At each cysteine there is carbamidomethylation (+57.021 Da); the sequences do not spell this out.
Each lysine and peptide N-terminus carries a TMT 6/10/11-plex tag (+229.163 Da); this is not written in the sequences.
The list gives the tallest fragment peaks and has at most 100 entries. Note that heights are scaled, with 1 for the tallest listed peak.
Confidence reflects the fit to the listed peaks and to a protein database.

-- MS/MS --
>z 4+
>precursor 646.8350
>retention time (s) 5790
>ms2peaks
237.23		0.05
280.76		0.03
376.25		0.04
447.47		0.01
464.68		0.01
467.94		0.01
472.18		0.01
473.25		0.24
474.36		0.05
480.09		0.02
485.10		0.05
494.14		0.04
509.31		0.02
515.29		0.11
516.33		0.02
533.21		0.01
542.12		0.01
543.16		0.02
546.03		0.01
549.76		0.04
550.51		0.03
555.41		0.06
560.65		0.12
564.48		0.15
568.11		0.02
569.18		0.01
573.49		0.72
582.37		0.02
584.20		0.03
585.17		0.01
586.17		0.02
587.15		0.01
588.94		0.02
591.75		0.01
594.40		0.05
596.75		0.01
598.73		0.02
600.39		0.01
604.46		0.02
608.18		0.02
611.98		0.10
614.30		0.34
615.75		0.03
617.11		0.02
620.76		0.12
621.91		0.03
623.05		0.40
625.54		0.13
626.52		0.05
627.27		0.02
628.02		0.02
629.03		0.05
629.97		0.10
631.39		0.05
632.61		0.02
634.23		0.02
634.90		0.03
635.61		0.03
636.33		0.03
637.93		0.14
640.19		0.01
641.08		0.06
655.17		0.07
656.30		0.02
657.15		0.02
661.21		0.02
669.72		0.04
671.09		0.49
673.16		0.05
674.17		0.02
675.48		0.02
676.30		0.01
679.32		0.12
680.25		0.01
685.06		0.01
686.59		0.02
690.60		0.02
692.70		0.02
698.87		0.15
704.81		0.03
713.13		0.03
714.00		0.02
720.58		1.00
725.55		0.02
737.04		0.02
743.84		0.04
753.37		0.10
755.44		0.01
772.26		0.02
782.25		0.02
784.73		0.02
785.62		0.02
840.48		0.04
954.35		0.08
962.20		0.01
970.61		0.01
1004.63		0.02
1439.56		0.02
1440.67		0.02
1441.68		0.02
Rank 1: DVAPPMEEEIVPGNDTTSPK
Confidence in the match: very high
Error: -1.3 ppm
Intensity explained: 52%
Source protein: Microtubule-associated protein 4 (Map4, P27546)
Protein's organism: Mus musculus
Annotation: 376.25 -> y1, 473.25 -> y2, 237.23 -> y2^2, 280.76 -> y3^2, 573.49 -> y9^2, 623.05 -> y10^2, 679.32 -> y11^2, 743.84 -> y12^2, 515.29 -> b3, 840.48 -> b6, 671.09 -> b10^2, 1439.56 -> b11, 720.58 -> b11^2, 594.40 -> b4-18, 474.36 -> y2+i, 516.33 -> b3+i, 1440.67 -> b11+i

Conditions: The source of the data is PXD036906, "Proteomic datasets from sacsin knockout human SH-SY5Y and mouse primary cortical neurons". In terms of species, the sample is from Mus musculus. Lysates acetone precipitated, reduced, alkylated, trypsin digested, TMT labelled and mixed, high pH reversed-phase fractionated into 24 concatenated fractions; nanoLC C18 on Orbitrap Fusion Lumos in SPS-MS3 mode. Digestion was done with trypsin. Fragment ions were generated by CID. Fragments were measured at unit resolution, so match them within 0.5 m/z.